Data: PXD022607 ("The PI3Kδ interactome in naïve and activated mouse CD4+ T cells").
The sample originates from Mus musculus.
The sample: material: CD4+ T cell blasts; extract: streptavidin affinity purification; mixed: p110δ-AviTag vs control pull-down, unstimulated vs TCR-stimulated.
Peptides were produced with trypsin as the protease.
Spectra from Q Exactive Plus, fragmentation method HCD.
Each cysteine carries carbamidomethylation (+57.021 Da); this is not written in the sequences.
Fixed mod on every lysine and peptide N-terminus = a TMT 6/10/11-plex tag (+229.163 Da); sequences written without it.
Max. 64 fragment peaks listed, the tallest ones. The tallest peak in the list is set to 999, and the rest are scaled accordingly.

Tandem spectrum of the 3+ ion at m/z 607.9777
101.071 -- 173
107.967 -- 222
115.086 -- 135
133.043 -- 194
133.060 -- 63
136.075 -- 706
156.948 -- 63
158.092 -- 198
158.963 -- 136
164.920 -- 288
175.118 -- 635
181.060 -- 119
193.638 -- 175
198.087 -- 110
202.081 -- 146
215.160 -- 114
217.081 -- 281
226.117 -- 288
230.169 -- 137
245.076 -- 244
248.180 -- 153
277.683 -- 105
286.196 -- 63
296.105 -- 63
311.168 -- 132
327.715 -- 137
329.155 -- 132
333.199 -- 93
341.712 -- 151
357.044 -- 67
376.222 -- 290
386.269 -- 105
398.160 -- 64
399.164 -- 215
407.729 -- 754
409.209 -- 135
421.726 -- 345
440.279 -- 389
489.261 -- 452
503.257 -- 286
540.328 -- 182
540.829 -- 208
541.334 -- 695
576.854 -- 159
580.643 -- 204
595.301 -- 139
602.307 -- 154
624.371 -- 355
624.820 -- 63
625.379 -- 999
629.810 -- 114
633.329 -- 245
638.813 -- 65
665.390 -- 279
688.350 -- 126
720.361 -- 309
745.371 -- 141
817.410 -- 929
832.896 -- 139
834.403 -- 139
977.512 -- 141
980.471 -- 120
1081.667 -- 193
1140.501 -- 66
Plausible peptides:
#1 RAPQCYPSSVNSAR (99%)
Modifications: only the fixed ones
Formula: C73[13C]4H125N24[15N]O24S
Precursor error: -2.3 ppm
Matched intensity: 47%
Protein match: CCR4-NOT transcription complex subunit 10 (Cnot10, Q8BH15)
Location: 629-642
Assignments: [(175.118, "y(1)"), (633.329, "y(6)"), (720.361, "y(7)"), (817.410, "y(8)"), (409.209, "y(8) 2+"), (980.471, "y(9)"), (1140.501, "y(10)"), (386.269, "b(1)"), (193.638, "b(1) 2+"), (277.683, "b(3) 2+"), (341.712, "b(4) 2+"), (421.726, "b(5) 2+"), (503.257, "b(6) 2+"), (595.301, "b(8) 2+"), (638.813, "b(9) 2+"), (688.350, "b(10) 2+"), (745.371, "b(11) 2+"), (158.092, "y(1)-NH3"), (440.279, "b(2)-NH3"), (665.390, "b(4)-NH3"), (333.199, "b(4)-NH3 2+"), (629.810, "b(9)-H2O 2+"), (602.307, "precursor-NH3 3+"), (202.081, "NS internal"), (226.117, "PQ internal"), (101.071, "imm. Q"), (133.043, "imm. C(cam)"), (136.075, "imm. Y"), (230.169, "cleaved tag")]